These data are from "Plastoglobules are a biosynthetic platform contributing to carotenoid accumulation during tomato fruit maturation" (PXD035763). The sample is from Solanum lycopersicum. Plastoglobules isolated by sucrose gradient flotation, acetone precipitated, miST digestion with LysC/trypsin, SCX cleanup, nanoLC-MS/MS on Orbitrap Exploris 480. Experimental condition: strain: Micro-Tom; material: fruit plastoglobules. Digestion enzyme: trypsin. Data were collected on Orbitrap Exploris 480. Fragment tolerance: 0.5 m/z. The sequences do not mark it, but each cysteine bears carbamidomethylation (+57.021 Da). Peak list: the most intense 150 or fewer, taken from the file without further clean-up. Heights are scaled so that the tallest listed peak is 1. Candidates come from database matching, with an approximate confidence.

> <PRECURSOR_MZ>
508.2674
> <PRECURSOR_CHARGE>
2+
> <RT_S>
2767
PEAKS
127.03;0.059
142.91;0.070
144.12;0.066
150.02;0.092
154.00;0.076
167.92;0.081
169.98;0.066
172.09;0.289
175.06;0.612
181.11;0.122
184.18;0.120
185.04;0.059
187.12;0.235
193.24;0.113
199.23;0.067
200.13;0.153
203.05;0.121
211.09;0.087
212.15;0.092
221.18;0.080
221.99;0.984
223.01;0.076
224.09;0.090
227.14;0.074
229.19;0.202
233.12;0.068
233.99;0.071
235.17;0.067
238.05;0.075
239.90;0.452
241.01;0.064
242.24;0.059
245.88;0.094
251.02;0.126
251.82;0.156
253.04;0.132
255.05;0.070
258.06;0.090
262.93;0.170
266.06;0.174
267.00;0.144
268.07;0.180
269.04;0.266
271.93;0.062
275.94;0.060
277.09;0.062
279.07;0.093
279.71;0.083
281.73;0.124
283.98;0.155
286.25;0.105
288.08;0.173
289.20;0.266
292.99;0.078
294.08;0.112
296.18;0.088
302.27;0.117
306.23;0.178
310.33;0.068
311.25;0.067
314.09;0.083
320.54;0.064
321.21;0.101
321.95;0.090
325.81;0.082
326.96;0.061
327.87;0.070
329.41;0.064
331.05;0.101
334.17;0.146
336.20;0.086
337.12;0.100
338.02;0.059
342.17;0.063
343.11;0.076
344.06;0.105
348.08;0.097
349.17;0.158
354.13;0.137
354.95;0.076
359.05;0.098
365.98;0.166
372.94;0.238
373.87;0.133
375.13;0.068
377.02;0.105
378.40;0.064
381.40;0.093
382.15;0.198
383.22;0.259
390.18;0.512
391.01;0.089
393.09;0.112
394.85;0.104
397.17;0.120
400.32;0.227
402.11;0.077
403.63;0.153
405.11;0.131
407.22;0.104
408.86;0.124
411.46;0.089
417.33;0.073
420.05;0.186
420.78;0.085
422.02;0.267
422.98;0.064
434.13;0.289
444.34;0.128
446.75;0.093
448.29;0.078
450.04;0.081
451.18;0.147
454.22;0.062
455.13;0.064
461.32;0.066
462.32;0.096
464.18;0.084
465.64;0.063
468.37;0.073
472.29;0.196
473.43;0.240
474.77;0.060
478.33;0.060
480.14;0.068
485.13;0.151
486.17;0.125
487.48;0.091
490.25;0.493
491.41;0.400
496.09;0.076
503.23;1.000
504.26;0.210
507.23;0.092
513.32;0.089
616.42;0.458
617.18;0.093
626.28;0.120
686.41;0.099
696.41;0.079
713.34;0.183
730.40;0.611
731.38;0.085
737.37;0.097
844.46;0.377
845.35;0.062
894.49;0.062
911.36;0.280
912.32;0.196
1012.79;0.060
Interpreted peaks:
175.06	y1+
289.20	y2+
390.18	y3+
503.23	y4+
616.42	y5+
730.40	y6+
844.46	y7+
172.09	b2+
286.25	b3+
513.32	b5+
626.28	b6+
713.34	y6-NH3+
154.00	b2-H2O+
268.07	b3-H2O+
269.04	b3-NH3+
382.15	b4-H2O+
258.06	a3+
391.01	y3+ isotope
504.26	y4+ isotope
731.38	y6+ isotope
845.35	y7+ isotope
Peptide matches:
* NGNNILTNR: very strong
Precursor error: -0.4 ppm
Matched intensity: 27%
Bonds covered: 7 of 8
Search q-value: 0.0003
Precursor neutral mass: 1014.520 Da
Order taken from the database: N1-G2